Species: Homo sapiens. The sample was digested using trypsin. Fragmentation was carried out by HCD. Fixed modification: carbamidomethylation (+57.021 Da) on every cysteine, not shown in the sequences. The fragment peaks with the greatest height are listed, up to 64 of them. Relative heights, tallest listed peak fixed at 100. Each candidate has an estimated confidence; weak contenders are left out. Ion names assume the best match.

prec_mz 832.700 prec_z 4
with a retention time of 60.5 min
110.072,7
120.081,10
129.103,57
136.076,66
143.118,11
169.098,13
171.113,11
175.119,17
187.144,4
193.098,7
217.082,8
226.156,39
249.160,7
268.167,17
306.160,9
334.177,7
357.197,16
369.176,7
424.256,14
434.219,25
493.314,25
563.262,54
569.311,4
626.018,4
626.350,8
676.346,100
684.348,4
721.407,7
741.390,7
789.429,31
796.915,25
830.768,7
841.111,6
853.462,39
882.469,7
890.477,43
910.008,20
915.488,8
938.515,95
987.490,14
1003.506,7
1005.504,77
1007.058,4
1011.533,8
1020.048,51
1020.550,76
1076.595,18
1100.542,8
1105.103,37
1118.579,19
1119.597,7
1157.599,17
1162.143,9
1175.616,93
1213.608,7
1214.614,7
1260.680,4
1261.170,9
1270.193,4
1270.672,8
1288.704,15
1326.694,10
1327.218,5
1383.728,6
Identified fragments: y(1) 175.119, y(2) 306.160, y(3) 434.219, y(4) 563.262, y(5) 676.346, y(6) 789.429, y(7) 890.477, y(8) 1005.504, y(10) 1175.616, y(11) 1288.704, b(2) 226.156, b(5) 493.314, b(7) 721.407, b(15)++ 796.915, b(16)++ 853.462, b(16)+++ 569.311, b(17)++ 910.008, b(18)++ 938.515, b(18)+++ 626.018, b(19)++ 1020.048, b(20)++ 1076.595, b(21)++ 1105.103, y(8)-H2O 987.490, y(10)-H2O 1157.599, b(12)-NH3 1260.680, b(19)-NH3++ 1011.533, b(24)-NH3++ 1261.170, AV-CO internal 143.118, PA internal 169.098, AV internal 171.113, DT internal 217.082, PAV internal 268.167, LGY internal 334.177, PMK internal 357.197, immonium Y 136.076, b(18)+++ iso1 626.350, b(19)++ iso1 1020.550
ID: PKPAVPMKPMSINSNLLGYIGIDTIIEQMR as its M+1 isotope
Assignment confidence: 0.90
Calculated monoisotopic mass: 3325.7600 Da; Precursor neutral mass: 3326.771 Da (M+1 peak); Order not fixed by the main ion series: P1-K2, P3-V5, P6-M7, K8-N15